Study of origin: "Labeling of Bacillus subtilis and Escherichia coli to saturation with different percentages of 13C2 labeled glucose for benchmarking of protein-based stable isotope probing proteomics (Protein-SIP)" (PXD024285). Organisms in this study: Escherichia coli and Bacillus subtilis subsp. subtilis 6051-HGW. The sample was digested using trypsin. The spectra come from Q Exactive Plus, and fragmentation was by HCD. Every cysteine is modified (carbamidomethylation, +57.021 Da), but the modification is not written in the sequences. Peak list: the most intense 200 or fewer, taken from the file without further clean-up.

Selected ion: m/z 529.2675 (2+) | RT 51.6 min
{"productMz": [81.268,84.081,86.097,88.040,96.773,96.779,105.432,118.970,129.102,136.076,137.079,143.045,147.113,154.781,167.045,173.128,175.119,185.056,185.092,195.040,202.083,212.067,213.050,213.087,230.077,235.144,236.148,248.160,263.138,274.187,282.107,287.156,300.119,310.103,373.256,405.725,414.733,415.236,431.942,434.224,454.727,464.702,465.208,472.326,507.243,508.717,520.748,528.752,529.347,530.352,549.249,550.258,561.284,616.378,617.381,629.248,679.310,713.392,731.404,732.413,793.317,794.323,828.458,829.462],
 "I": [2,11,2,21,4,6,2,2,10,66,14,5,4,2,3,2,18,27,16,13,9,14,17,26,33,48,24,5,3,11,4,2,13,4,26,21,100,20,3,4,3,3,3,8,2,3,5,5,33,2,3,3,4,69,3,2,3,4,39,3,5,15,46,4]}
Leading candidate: DNPDSGVVVR
P(correct): 0.99
Next best: nothing close
Modified residues: none
Molecular formula: C43H72N14O17
Theoretical neutral mass: 1056.5200 Da
Mass error: +0.4 ppm
Matched intensity: 60%
Backbone bonds with an ion: 7 of 9
Stretches of unproven order: D1-N2, S5-G6
Peak identities:
y1+	175.119
y2+	274.187
y3+	373.256
y4+	472.326
y6+	616.378
y7+	731.404
y8+	828.458
y8++	414.733
b2+	230.077
y7-H2O+	713.392
y8-H2O++	405.725
b2-H2O+	212.067
b2-NH3+	213.050
b3-NH3+	310.103
a1+	88.040
a2+	202.083
int PD-CO	185.092
int PD	213.087
int PDS-H2O	282.107
int PDS	300.119
y8++ isotope	415.236
y6+ isotope	617.381
y7+ isotope	732.413
y8+ isotope	829.462